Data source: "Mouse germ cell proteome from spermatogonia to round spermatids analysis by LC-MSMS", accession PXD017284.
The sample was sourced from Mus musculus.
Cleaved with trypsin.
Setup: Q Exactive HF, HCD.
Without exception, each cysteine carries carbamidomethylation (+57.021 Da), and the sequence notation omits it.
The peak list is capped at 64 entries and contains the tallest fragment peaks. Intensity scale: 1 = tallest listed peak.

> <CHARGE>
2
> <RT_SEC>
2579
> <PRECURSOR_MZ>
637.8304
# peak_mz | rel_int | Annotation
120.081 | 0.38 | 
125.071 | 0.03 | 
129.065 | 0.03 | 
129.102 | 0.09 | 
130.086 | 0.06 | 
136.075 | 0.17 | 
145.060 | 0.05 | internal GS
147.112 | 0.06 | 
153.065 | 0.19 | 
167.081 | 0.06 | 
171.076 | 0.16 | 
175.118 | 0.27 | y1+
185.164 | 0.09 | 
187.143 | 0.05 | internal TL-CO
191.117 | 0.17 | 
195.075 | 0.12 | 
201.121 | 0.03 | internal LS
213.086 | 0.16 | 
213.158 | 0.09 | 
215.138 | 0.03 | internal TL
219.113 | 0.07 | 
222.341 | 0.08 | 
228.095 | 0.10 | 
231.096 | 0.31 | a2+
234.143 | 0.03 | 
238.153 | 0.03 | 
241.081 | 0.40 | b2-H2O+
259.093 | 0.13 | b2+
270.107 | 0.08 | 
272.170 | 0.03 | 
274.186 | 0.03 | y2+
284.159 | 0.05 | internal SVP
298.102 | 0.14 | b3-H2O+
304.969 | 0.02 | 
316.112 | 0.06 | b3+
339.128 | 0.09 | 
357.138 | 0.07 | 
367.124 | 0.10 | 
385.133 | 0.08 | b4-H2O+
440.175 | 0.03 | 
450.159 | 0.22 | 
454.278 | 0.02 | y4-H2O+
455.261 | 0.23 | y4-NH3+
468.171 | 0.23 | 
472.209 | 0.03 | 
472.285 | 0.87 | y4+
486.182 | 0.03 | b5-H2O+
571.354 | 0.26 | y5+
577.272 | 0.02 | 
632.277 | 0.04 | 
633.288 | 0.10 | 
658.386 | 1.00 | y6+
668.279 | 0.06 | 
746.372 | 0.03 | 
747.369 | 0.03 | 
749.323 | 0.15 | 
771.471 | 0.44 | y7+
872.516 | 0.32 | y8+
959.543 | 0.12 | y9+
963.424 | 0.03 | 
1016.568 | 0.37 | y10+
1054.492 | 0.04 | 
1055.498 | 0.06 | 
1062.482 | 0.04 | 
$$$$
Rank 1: EEGSTLSVPTVR, probability 0.99
Modified residues: none
Share of listed intensity explained: 59%
Cleavages seen: 9 of 11
Protein: Zinc phosphodiesterase ELAC protein 2 (Elac2, Q80Y81)
Protein positions: 403-414
Order not fixed by the main ion series: P9-T10